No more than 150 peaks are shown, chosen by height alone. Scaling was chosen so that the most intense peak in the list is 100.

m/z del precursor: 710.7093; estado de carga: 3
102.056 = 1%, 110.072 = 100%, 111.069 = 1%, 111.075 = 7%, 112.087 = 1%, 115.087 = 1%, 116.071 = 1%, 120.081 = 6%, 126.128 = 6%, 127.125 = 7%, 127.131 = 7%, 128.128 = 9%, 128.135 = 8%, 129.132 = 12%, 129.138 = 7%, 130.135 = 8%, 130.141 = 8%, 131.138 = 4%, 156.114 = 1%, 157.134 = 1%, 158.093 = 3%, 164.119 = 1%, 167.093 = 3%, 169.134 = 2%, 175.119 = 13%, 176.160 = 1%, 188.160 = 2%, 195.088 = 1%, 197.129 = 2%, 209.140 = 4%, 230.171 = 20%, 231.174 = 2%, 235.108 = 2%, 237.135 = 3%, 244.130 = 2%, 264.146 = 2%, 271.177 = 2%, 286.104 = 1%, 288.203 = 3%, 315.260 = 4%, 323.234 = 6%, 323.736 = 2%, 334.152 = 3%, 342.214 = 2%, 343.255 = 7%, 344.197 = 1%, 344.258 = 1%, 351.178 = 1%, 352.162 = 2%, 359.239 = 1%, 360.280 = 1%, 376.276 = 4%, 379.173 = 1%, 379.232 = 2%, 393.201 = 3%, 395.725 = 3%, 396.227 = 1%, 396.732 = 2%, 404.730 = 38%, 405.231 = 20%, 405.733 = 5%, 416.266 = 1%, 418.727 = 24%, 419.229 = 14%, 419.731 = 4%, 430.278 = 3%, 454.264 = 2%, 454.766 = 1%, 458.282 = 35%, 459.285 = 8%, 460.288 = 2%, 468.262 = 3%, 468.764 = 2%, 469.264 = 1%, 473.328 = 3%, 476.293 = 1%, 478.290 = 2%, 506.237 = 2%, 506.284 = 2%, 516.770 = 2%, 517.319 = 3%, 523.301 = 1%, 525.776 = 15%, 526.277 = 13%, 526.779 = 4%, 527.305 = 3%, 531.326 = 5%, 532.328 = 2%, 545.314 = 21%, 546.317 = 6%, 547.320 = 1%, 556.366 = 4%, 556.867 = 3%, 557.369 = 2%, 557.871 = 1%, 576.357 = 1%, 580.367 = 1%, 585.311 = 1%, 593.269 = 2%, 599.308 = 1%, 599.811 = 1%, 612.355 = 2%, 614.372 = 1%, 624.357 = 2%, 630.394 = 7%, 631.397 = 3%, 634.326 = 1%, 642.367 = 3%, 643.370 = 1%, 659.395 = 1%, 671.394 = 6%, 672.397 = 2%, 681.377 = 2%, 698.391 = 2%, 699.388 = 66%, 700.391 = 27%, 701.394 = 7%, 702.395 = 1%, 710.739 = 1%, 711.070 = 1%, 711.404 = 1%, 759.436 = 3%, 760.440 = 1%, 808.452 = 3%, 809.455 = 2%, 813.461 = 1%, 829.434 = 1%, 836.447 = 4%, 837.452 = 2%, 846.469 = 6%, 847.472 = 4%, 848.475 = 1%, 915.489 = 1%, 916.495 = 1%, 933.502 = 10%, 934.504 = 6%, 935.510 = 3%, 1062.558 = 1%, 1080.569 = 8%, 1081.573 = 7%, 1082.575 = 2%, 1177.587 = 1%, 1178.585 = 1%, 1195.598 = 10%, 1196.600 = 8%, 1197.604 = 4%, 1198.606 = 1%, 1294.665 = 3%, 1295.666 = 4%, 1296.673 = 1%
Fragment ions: Imm-H 110.07, b5 699.39, b2 458.28, b5+i 700.39, b6²⁺ 418.73, b3 545.31, whole tag 230.17, b8²⁺ 525.78, b6²⁺+i 419.23, y1 175.12, b8²⁺+i 526.28, tag reporter 129.13, y11 1195.60, y9 933.50, tag reporter 128.13, y11+i 1196.60, tag reporter 130.14, b2+i 459.29, tag reporter 128.14, y10 1080.57, tag reporter 130.14, b1 343.26, tag reporter 127.13, y6 630.39, tag reporter 129.14, tag reporter 127.13, y10+i 1081.57, Imm-H+i 111.08, b5+2i 701.39, y8 846.47, tag reporter 126.13, b3+i 546.32, a5 671.39, y9+i 934.50, Imm-F 120.08, y5 531.33, tag reporter 131.14, b6 836.45, a1 315.26, y8+i 847.47, y11+2i 1197.60, b6²⁺+2i 419.73, b8²⁺+2i 526.78, y12+i 1295.67, internal-HV-CO 209.14, b7²⁺ 468.26, y12 1294.67, a3 517.32, b3-H2O 527.31, internal-GH-CO 167.09, y6+i 631.40, y7 759.44, y9+2i 935.51, internal-HV 237.14, b4 642.37, y2 288.20, a6 808.45, y1-NH3 158.09, y4 430.28, y10+2i 1082.58, y2-NH3 271.18, a5+i 672.40, b7²⁺+i 468.76, internal-FS 235.11, b4-H2O 624.36, internal-TAA 244.13, b5-H2O 681.38, whole tag+i 231.17, internal-PGHVD 506.24, y5+i 532.33, internal-HVD 352.16, b6+i 837.45, b8-H2O²⁺ 516.77, a6+i 809.46, b2+2i 460.29, y3-NH3 342.21, y7+i 760.44, b9²⁺ 599.31, b5+3i 702.40, Imm-R-NH3 112.09, y3 359.24, b3+2i 547.32, internal-GH 195.09, internal-SPGH 379.17, y11+3i 1198.61, b9²⁺+i 599.81, y11-H2O+i 1178.59, b1+i 344.26, y11-H2O 1177.59, y10-H2O 1062.56, y12+2i 1296.67, y8+2i 848.48, a4 614.37, b7²⁺+2i 469.26, Imm-E 102.06, b4+i 643.37, y9-H2O 915.49, y9-H2O+i 916.50
Match: [TMT6plex]-IDSPGHVDFSSEVTAALR (prob. 99%)
Modifications: a TMT 6/10/11-plex tag on the N-terminus; Molecular formula: C90[13C]4H149N24[15N]O31; Calculated monoisotopic mass: 2129.0956 Da; Intensity explained: 82%; Backbone bonds with an ion: 17 of 17; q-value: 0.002; Protein match: Elongation factor 2 (Eef2, P58252); Precursor neutral mass: 2129.106 Da; Stretches of unproven order: none

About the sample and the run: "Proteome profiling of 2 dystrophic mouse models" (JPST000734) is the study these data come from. Biological source: Mus musculus. The sample: strain: C57BL/6 background; material: tibialis anterior muscle; health: mixed: healthy and Duchenne muscular dystrophy models; multiplexed genotypes: wild type, mdx, mdx52 (3 mice each); fraction: IEF fraction 42. Proteolytic enzyme: trypsin. How were the spectra acquired? On Q Exactive, using HCD.